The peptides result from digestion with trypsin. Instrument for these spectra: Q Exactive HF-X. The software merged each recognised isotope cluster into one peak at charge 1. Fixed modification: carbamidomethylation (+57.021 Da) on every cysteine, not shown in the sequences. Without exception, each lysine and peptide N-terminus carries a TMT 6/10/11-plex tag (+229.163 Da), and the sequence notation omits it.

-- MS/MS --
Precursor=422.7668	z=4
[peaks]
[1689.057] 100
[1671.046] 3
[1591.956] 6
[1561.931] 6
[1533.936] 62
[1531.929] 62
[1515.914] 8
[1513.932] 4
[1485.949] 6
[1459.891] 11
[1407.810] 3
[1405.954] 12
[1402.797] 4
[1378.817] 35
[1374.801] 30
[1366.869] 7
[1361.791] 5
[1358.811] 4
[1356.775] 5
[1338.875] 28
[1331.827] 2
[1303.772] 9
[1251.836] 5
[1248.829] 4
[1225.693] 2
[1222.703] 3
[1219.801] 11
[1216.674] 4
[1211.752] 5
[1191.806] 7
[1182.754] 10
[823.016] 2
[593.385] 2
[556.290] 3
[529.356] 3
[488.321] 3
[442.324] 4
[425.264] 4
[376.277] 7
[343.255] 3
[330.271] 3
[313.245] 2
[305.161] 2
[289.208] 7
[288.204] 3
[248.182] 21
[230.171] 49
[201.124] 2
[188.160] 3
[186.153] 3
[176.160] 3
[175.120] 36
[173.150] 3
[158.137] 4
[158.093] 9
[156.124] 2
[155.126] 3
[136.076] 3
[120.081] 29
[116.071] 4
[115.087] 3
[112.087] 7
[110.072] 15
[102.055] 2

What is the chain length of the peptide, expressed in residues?
8 residues.

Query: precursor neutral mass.
The calculation (m/z − 1.00728) × 4 returns 1687.038 Da.

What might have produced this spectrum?
SKKTSFFR
Confidence in the match: confident
Not ruled out: n/a

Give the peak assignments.
175.12: y1 +R
556.29: y4 +SFF
1219.80: b5
1366.87: b6 +F
1513.93: b7 +F
158.09: y1-NH3
305.16: y2-NH3
289.21: a1
1191.81: a5
1338.88: a6
1485.95: a7
112.09: R-NH3 immonium
120.08: F immonium
230.17: intact tag

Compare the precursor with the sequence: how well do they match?
The expected m/z is 422.7670, making the error -0.5 ppm.